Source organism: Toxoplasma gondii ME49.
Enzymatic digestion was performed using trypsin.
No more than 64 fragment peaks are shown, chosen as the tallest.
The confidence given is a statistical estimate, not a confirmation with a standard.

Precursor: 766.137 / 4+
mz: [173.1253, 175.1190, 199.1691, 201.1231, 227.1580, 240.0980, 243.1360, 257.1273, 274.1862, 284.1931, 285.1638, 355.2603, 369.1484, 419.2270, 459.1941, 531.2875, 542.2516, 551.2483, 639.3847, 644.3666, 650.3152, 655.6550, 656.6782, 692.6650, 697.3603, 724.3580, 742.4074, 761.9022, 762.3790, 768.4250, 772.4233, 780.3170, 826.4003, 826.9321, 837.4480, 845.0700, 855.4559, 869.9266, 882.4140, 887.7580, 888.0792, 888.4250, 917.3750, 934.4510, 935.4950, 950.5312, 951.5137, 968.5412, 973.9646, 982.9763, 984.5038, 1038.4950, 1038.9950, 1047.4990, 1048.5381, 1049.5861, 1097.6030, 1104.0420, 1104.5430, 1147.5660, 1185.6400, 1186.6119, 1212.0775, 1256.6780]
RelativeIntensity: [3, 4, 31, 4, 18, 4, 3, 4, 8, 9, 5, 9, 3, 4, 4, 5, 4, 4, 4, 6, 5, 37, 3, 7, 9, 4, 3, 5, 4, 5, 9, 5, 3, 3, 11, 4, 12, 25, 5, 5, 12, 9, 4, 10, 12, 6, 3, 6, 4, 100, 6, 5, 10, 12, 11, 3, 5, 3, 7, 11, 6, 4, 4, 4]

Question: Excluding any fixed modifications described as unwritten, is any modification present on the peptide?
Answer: No, there is none to report.

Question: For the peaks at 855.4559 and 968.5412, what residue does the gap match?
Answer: The step is 113.0853; leucine or isoleucine (L/I) has residue mass 113.0841 and matches it.

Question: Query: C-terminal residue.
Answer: R (arginine).

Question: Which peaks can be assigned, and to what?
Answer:
175.1190 → y1
201.1231 → internal-SL
243.1360 → internal-LE
274.1862 → y2
284.1931 → b3
531.2875 → y4
639.3847 → b6
644.3666 → y5
655.6550 → y16+++
697.3603 → y11++
761.9022 → y12++
768.4250 → b7
772.4233 → y6
837.4480 → b8-H2O
855.4559 → b8
869.9266 → y14++
934.4510 → y15++
935.4950 → y7
950.5312 → b9-H2O
951.5137 → b9-NH3
968.5412 → b9
973.9646 → y16-H2O++
982.9763 → y16++
1038.4950 → y17-H2O++
1038.9950 → y17-NH3++
1047.4990 → y17++
1104.0420 → y18++
1104.5430 → y18++ iso1
1147.5660 → y19++
1185.6400 → y9
1212.0775 → y20++
1256.6780 → y10

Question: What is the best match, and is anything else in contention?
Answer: LIGVQQESLEPESEEHAHLYQLQEVR
Estimated probability: 0.99
Other candidates: nothing close

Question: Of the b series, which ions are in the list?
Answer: b3, b6, b7, b8 and b9.

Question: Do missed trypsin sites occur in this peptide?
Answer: No site was missed.

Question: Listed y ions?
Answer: y1, y2, y4, y5, y6, y7, y9, y10, y11, y12, y14, y15, y16, y17, y18, y19 and y20.

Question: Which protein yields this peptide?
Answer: Transmembrane protein (TGME49_311230, A0A125YPQ0), residues 4148 to 4173.